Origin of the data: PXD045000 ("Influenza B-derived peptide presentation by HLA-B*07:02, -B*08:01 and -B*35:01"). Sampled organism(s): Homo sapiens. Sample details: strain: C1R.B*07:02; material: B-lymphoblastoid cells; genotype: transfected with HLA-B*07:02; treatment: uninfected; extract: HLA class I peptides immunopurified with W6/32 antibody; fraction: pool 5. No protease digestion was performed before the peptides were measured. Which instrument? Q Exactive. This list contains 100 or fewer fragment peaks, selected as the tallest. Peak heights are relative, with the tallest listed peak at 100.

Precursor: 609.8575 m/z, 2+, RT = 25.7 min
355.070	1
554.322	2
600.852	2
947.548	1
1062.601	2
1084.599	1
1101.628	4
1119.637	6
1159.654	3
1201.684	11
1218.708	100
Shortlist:
1. RPGAERAIIHV: low
Precursor neutral mass: 1217.700 Da
Peak labels:
y10 1062.601
b10 1101.628
b9-NH3 947.548
b10-NH3 1084.599
precursor-H2O++ 600.852
precursor 1218.708